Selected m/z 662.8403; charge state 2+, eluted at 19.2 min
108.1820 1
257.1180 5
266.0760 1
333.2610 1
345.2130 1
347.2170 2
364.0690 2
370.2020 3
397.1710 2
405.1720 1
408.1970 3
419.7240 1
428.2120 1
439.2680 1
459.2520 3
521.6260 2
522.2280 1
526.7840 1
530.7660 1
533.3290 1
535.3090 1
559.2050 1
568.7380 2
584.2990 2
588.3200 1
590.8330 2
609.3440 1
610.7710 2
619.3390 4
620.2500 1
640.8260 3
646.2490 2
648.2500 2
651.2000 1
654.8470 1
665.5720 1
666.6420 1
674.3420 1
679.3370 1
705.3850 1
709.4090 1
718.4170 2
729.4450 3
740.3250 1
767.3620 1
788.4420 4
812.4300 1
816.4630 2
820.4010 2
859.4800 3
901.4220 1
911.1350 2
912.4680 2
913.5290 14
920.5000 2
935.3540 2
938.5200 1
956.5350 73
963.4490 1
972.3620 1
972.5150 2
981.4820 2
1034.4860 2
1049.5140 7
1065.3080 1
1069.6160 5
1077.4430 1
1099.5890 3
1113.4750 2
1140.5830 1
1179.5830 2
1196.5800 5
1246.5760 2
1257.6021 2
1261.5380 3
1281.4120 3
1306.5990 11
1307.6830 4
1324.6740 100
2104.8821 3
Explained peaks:
345.2130 → y3 +PTK
459.2520 → y4 +N
705.3850 → y6 +FV
1049.5140 → y10
1196.5800 → y11 +F
767.3620 → b7
963.4490 → b9-NH3
1324.6740 → prec
Candidate peptides: {"KFGATDFVNPTK": "probable, 90%"}
Elemental formula: C61H93N15O18
Theoretical neutral mass: 1323.6823 Da
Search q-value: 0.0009
Source protein: S-(hydroxymethyl)glutathione dehydrogenase (PDIGIT_LOCUS5901, A0A9W4XIH2)
Location: 241-252
Order not fixed by the main ion series: G3-D6, P10-K12
Apparently also in the isolation window: GAQLPAAVTTTPAK (2+, m/z 663.37): b4 370.2020, y8 788.4420, y9 859.4800, y10 956.5350, y11 1069.6160

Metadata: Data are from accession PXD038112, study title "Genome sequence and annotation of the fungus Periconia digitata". Sample from Periconia digitata. Sample details: strain: Y3 (CNCM I-4278); material: mycelium. Digestion enzyme: trypsin. The experiment used timsTOF Pro as its mass spectrometer.